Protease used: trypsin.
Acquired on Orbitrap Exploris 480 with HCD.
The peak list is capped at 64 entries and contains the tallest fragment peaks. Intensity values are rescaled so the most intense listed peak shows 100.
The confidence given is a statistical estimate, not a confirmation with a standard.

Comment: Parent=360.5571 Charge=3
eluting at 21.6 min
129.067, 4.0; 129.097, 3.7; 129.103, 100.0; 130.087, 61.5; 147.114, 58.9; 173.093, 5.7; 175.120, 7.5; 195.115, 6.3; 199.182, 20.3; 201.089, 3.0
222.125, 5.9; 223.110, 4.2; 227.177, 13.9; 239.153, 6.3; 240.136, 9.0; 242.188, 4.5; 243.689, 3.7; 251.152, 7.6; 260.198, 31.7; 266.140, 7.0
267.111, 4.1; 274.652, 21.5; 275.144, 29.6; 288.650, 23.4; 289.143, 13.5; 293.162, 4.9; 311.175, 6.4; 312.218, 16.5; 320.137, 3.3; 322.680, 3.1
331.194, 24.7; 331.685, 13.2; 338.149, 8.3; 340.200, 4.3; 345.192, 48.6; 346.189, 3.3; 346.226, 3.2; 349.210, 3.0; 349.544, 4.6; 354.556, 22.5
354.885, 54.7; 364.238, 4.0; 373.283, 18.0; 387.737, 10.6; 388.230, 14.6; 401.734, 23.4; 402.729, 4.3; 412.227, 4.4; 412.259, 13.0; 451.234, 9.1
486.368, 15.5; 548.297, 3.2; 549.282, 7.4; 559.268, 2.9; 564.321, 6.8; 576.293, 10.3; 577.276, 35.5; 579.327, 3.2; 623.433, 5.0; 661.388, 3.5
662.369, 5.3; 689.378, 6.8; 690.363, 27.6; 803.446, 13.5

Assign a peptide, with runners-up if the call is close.
QKAEHLIIK 0.99

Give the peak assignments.
y1-H2O 129.10
y1-NH3 130.09
y1 147.11
int AE-CO 173.09
int LI-CO 199.18
int AE 201.09
int LI 227.18
b2-H2O 239.15
b2-NH3 240.14
y2-H2O 242.19
y4++ 243.69
int HL 251.15
y2 260.20
int EH 267.11
b5-H2O++ 288.65
b5-NH3++ 289.14
b3-NH3 311.18
y5++ 312.22
int AEH-H2O 320.14
int AEH 338.15
b6-H2O++ 345.19
prec-H2O+++ 354.56
prec-NH3+++ 354.89
int HLI 364.24
y3 373.28
b7-H2O++ 401.73
y7++ 412.26
int AEHL 451.23
y4 486.37
b5-H2O 576.29
b5-NH3 577.28
y5 623.43
b6-H2O 689.38
b6-NH3 690.36
b7-NH3 803.45

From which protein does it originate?
Proteasome activator complex subunit 3 isoform X1 (LOC113498463, A0A7E5W0X8), residues 23 to 31.

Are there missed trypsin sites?
Number missed: 1, directly after K2.

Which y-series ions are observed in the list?
y1, y2, y3, y4, y5 and y7.

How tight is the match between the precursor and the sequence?
Since the calculated m/z is 360.5572, the error works out to -0.4 ppm.